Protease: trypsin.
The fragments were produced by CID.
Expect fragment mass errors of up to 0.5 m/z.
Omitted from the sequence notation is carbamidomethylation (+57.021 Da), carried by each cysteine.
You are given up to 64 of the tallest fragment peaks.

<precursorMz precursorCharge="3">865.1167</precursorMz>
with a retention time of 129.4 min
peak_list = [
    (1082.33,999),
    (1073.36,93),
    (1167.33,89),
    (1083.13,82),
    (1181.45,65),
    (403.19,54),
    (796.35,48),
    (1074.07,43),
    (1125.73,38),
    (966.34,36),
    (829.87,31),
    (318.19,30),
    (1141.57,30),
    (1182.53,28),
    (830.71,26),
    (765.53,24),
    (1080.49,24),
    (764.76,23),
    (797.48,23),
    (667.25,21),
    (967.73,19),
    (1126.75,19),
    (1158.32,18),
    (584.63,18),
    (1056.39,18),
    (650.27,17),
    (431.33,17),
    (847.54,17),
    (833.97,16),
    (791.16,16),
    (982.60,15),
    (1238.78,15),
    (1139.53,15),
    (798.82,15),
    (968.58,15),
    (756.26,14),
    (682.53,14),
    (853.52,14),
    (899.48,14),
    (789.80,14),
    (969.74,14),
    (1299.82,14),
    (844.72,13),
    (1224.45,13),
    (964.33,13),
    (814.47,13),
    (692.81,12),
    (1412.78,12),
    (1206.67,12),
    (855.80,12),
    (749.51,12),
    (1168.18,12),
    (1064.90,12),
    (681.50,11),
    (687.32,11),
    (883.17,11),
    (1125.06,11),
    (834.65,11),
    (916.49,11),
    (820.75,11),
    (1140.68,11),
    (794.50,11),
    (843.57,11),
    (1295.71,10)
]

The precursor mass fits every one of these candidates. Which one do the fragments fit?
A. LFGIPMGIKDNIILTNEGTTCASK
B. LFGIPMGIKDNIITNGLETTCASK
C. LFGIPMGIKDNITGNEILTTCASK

B; LFGIPMGIKDNIITNGLETTCASK. Counting the matched b and y ions gives 16 for A, 20 for B and 13 for C.

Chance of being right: 99%
Assignments: 318.19: b3, 403.19: a4, 667.25: y6, 796.35: y7, 797.48: y7 M+1, 966.34: y9, 1073.36: y20-18(2+) or y20-17(2+), 1080.49: y10, 1082.33: y20(2+), 1167.33: y22(2+), 1181.45: y11, 1182.53: y11 M+1